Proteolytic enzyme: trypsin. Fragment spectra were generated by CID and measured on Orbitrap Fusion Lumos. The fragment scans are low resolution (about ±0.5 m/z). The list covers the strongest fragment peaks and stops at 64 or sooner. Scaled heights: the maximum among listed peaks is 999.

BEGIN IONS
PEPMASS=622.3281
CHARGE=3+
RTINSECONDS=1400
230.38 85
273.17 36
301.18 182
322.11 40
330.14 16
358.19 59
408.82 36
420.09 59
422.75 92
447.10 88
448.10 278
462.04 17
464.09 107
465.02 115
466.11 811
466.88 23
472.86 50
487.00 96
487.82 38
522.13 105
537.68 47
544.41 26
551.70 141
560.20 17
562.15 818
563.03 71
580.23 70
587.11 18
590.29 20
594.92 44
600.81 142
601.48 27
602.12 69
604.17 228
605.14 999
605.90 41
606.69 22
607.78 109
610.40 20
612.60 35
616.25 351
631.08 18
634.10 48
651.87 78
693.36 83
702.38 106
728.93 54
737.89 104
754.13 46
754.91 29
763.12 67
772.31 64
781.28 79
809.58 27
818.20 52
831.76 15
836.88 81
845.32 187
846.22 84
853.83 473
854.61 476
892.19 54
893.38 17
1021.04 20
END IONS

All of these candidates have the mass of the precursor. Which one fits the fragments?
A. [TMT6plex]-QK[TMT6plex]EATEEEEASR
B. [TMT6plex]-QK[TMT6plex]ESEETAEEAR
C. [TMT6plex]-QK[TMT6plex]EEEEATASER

C - [TMT6plex]-QK[TMT6plex]EEEEATASER. How many b and y ions does each candidate match? 7 for A, 7 for B and 18 for C.

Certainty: firm
Ions assigned:
b(1)	358.19
b(3)++	422.75
y(8)++	447.10
b(5)++	551.70
b(6)-NH3++ or b(6)-H2O++	607.78
b(7)++	651.87
b(8)-H2O++	693.36
b(8)++	702.38
b(9)++	737.89
b(11)-H2O++	836.88